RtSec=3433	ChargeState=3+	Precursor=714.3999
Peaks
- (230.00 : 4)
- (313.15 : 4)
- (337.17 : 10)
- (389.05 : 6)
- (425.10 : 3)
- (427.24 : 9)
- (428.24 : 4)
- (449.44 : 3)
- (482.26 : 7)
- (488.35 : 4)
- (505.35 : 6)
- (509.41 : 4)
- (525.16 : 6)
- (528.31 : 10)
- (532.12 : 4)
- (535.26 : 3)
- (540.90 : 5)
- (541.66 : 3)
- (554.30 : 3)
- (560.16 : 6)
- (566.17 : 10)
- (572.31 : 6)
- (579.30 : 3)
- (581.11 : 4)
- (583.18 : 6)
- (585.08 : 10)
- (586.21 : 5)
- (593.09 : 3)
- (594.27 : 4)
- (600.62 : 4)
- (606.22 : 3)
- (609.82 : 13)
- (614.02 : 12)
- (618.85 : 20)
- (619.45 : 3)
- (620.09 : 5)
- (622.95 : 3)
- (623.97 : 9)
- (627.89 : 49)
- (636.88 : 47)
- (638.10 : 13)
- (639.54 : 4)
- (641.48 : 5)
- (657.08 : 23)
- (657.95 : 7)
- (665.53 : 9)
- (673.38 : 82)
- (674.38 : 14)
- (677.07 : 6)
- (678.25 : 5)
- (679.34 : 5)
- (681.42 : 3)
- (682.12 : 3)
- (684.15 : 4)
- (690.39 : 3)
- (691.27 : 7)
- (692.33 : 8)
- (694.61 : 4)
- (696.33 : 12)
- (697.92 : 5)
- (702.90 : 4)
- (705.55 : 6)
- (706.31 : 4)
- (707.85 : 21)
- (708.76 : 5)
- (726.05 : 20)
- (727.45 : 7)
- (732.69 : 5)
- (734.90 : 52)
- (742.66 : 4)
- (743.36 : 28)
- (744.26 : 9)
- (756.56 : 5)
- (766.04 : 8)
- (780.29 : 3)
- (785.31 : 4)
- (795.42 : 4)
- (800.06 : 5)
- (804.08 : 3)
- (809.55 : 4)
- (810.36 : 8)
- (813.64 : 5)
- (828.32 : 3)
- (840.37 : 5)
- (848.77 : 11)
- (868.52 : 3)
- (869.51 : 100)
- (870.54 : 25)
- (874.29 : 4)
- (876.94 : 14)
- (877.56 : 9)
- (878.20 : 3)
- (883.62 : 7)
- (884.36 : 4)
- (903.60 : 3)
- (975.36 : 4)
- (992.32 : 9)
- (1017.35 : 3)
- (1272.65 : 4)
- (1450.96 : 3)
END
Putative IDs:
- EGSDGPLATSK(+229.16)PVPAEK(+229.16) (0.99)
Formula: C88[13C]8H159N21[15N]2O31
Mass error: -0.1 ppm
Matched intensity: 57%
Bonds covered: 11 of 16
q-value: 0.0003
Species: Homo sapiens
Observed mass: 2140.178 Da
Stretches of unproven order: E1-D4, P12-V13, P14-A15
Peak identities:
505.35	y2
673.38	y4
337.17	y4²⁺
869.51	y6
614.02	y7²⁺
707.85	y9²⁺
743.36	y10²⁺
800.06	y11²⁺
848.77	y12²⁺
566.17	y12³⁺
876.94	y13²⁺
585.08	y13³⁺
389.05	b4
727.45	b8
828.32	b9
1272.65	b11
636.88	b11²⁺
734.90	b13²⁺
883.62	b16²⁺
525.16	b6-H2O
627.89	b11-H2O²⁺
726.05	b13-H2O²⁺
674.38	y4 13C
870.54	y6 13C

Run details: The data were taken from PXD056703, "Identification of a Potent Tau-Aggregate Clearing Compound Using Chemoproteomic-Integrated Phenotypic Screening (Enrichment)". Taxon: Homo sapiens. Experimental condition: strain: SH-SY5Y; material: cell lysate; extract: streptavidin enrichment of probe-labelled proteins. The digesting enzyme was trypsin. Mass spectrometer: Orbitrap Fusion Lumos. Fragmentation method: CID. Fragment masses are of low resolution, good to about 0.5 m/z.